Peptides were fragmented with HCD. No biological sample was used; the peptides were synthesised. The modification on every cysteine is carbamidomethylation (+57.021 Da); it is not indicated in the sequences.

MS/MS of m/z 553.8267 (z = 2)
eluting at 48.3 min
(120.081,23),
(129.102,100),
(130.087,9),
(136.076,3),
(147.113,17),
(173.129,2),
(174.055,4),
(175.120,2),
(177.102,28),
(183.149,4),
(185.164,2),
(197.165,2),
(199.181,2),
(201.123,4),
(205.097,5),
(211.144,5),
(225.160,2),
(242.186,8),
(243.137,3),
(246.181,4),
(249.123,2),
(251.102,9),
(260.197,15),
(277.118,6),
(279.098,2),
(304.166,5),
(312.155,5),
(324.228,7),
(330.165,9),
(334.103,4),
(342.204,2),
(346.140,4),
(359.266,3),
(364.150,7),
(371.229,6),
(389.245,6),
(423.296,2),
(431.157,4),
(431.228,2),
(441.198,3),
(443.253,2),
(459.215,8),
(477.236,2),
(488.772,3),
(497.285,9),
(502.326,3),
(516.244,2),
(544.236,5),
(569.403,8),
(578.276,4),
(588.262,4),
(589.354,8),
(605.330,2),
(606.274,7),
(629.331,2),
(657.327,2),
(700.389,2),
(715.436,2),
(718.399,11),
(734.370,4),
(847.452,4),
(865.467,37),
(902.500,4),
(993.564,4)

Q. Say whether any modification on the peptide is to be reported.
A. No.

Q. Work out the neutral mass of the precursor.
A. The m/z less the proton mass (1.00728), all multiplied by 2, is 1105.639 Da.

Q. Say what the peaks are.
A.
147.113 y_1 +K
260.197 y_2 +I
502.326 y_4 +LE
589.354 y_5 +S
865.467 y_7 +FE
993.564 y_8 +K
497.285 y_8(2+)
242.186 b_2 +IK
605.330 b_5 +FES
847.452 b_7 +LE
129.102 y_1-H2O
130.087 y_1-NH3
371.229 y_3-H2O
700.389 y_6-H2O
488.772 y_8-NH3(2+)
225.160 b_2-NH3
312.155 ESL-H2O internal
330.165 ESL internal
346.140 FES-H2O internal
364.150 FES internal
443.253 SLEI internal
477.236 FESL internal
120.081 immonium F

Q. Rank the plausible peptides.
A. IKFESLEIK [very strong]

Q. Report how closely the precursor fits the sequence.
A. The calculated value is m/z 553.8264, and the resulting error is +0.5 ppm.

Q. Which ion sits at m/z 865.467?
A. The ion y_7 gives the peak at m/z 865.467; it corresponds to the last 7 residues (FESLEIK), charge 1+.

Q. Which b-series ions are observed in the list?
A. b2, b5 and b7.

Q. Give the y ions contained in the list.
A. y1, y2, y4, y5, y7 and y8.